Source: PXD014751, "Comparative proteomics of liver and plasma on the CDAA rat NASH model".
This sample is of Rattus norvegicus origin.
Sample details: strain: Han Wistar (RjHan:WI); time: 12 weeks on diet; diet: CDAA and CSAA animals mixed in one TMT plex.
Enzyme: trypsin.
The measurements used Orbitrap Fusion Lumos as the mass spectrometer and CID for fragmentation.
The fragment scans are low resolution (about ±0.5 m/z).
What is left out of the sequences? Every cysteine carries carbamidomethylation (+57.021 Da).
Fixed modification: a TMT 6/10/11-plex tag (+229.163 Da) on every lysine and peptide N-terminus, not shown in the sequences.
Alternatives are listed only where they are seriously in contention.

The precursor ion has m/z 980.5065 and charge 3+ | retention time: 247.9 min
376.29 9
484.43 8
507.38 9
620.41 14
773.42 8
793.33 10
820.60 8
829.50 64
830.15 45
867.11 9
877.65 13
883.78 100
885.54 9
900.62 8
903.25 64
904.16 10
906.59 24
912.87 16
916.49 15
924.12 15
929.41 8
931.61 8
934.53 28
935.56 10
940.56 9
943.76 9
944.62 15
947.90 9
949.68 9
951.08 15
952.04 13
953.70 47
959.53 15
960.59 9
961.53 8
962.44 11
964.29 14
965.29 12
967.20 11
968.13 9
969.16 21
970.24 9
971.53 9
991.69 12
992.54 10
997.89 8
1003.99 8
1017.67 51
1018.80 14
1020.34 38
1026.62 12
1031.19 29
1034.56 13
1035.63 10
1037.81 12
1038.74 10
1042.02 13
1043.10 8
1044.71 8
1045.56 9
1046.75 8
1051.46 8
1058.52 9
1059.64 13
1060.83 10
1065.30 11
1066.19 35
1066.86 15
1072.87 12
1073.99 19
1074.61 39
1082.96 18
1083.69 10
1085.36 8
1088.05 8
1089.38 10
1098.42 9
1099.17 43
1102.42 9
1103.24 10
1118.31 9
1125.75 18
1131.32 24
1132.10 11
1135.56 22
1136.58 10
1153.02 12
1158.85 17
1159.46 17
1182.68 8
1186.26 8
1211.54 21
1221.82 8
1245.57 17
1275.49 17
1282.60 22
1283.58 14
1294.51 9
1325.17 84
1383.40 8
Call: SPGVLAGRPFFDAIFTQLNCQVSW, 0.99
Modifications: only the fixed ones; Formula: C133[13C]4H204N33[15N]O36S; Theoretical neutral mass: 2938.5003 Da; Precursor error: -0.9 ppm; Explained intensity: 31%; Bond coverage: 9 of 23; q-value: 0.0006; Protein: Nicotinate-nucleotide pyrophosphorylase [carboxylating] (Qprt, Q5I0M2); Protein's organism: Rattus norvegicus; Observed mass: 2938.498 Da; Specificity: one end was not made by the enzyme
Labelled peaks:
793.33  y6
906.59  y7
1034.56  y8
1135.56  y9
1282.60  y10
484.43  b8²⁺
829.50  b14²⁺
903.25  b15²⁺
953.70  b16²⁺
1017.67  b17²⁺
1131.32  b19²⁺
1275.49  b21²⁺
1325.17  b22²⁺
1065.30  y17²⁺ or b18-H2O²⁺
1211.54  b20²⁺ or b10
1035.63  y8+i
1136.58  y9+i
1283.58  y10+i